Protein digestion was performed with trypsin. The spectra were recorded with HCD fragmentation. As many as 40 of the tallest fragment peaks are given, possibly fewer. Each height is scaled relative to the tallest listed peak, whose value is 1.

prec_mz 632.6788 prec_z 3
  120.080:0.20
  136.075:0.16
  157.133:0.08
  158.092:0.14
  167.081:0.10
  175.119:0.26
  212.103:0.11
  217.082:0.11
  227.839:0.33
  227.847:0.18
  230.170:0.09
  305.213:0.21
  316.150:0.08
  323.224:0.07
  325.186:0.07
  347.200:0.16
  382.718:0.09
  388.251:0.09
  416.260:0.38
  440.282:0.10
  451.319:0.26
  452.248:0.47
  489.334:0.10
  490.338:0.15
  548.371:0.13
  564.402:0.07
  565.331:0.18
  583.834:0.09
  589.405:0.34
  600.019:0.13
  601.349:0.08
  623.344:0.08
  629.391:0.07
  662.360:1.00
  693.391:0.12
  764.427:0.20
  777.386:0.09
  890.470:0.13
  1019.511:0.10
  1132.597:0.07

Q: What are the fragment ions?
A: {"175.119": "y1", "662.360": "y5", "777.386": "y6", "890.470": "y7", "1019.511": "y8", "1132.597": "y9", "452.248": "b1", "565.331": "b2", "693.391": "b3", "764.427": "b4", "158.092": "y1-NH3", "629.391": "b3-CH4SO", "212.103": "PN internal", "325.186": "PNL internal", "136.075": "imm Y", "305.213": "cleaved tag"}

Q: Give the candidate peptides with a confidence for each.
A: {"(tmtpro)-M(ox)IQALELDPNLYR": "99%"}

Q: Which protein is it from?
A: Myosin-14 (MYH14, Q7Z406), residues 767 to 779.